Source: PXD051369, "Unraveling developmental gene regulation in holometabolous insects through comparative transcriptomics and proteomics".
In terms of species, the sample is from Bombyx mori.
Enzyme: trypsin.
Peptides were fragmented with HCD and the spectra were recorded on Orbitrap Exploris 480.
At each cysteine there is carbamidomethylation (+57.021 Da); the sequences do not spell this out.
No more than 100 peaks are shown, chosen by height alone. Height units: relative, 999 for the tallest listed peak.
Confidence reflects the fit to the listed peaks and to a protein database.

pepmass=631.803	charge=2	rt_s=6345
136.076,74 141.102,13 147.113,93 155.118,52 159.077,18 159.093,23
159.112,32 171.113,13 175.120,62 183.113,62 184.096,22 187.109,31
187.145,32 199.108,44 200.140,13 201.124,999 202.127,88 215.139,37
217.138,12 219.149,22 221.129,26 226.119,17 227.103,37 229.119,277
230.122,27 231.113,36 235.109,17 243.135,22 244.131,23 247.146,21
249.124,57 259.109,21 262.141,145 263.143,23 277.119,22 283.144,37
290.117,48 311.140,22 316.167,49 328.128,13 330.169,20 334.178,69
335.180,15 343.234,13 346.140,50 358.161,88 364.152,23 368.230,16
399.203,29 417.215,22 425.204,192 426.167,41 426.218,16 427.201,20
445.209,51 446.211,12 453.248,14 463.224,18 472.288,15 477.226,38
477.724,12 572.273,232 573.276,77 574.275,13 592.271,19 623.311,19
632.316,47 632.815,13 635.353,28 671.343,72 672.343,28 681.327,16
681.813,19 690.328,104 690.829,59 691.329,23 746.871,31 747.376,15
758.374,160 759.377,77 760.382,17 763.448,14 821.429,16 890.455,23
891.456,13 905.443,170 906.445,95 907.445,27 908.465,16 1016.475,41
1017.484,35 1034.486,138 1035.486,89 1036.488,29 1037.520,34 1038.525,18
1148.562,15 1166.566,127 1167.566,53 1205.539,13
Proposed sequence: N[+0.9840]LEFSVFYDK - fairly high
Chemical formula: C60H83N11O19 | Calculated mass: 1261.5867 Da | Matched intensity: 72% | Cleavages seen: 8 of 9 | Observed mass: 1261.591 Da | Residues whose order the peaks leave open: N1-L2
Annotated peaks: 136.076: imm(Y) | 147.113: y1 | 159.112: SV-CO internal | 187.109: SV internal | 201.124: a2 | 202.127: a2 M+1 | 215.139: LE-CO internal | 219.149: VF-CO internal | 229.119: b2 | 230.122: b2 M+1 | 235.109: FS internal | 243.135: LE internal | 244.131: y2-H2O | 247.146: VF internal | 249.124: EF-CO internal | 259.109: EF-H2O internal | 262.141: y2 | 263.143: y2 M+1 | 277.119: EF internal | 283.144: FY-CO internal | 311.140: FY internal | 316.167: FSV-H2O internal | 330.169: a3 | 334.178: FSV internal | 335.180: FSV internal M+1 | 346.140: EFS-H2O internal | 358.161: b3 | 364.152: EFS internal | 425.204: y3 | 426.167: FYD internal | 572.273: y4 | 573.276: y4 M+1 | 574.275: y4 M+2 | 671.343: y5 | 672.343: y5 M+1 | 758.374: y6 | 759.377: y6 M+1 | 760.382: y6 M+2 | 905.443: y7 | 906.445: y7 M+1 | 907.445: y7 M+2 | 1016.475: y8-H2O | 1017.484: y8-H2O M+1 | 1034.486: y8 | 1035.486: y8 M+1 | 1036.488: y8 M+2